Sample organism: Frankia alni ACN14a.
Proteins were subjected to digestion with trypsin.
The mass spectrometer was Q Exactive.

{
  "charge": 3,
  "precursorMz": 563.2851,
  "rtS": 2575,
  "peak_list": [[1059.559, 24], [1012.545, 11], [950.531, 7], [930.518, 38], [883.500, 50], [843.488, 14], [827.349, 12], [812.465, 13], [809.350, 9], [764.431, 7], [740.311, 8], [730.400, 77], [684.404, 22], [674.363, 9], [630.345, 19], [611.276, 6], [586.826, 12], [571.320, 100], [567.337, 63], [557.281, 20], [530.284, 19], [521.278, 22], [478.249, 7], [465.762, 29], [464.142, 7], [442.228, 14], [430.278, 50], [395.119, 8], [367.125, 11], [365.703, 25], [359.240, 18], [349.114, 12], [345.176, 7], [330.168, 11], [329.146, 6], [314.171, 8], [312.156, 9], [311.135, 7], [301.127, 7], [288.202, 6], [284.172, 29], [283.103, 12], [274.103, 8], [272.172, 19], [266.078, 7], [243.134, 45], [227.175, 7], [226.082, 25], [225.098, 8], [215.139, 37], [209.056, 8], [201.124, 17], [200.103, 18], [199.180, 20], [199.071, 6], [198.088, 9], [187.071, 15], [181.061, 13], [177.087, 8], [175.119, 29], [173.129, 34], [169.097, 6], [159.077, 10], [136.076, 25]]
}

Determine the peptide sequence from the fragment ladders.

The precursor is at m/z 563.2851, its charge is 3+, and its neutral mass is 1686.833 Da.

The y series is read from the C-terminus and starts from water plus a proton (19.018):
y1 175.119: +156.101 = R
y2 288.202: +113.083 = L/I
y3 359.240: +71.038 = A
y4 430.278: +71.038 = A
y5 567.337: +137.059 = H
y6 730.400: +163.063 = Y
y7 843.488: +113.088 = L/I
y8 930.518: +87.030 = S
y9 1059.559: +129.041 = E
Between the last y ion and the whole peptide (MH+): 628.28 = an unassigned stretch

So far the sequence reads [628.28 Da]ESLYHAALR, with masses in place of the unread parts. Read L as L or I.

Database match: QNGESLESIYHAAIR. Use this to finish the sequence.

QNGESL accounts for the 628.28 gap (calc. 628.282).
Peptide mass: 1686.833 Da (calculated).

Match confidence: very high
Ions assigned: 136.076 (imm Y), 159.077 (internal GE-CO), 173.129 (internal SL-CO), 175.119 (y(1)), 187.071 (internal GE), 201.124 (internal SL), 225.098 (b(2)-H2O), 226.082 (b(2)-NH3), 274.103 (internal GES), 283.103 (b(3)-NH3), 284.172 (y(5)^2), 288.202 (y(2)), 301.127 (internal YH), 312.156 (internal ESL-H2O), 330.168 (internal ESL), 359.240 (y(3)), 365.703 (y(6)^2), 430.278 (y(4)), 465.762 (y(8)^2), 521.278 (y(9)-H2O^2), 530.284 (y(9)^2), 557.281 (parent-H2O^3), 567.337 (y(5)), 586.826 (y(10)^2), 611.276 (b(6)-H2O), 630.345 (y(11)^2), 730.400 (y(6)), 827.349 (b(8)-H2O), 843.488 (y(7)), 930.518 (y(8)), 1059.559 (y(9))
Probable co-eluting peptide: IEAQIPGLER/2 at m/z 563.32, with 243.134 (b(2)), 314.171 (b(3)), 442.228 (b(4)), 571.320 (y(5)), 684.404 (y(6)), 812.465 (y(7)), 883.500 (y(8)), 1012.545 (y(9))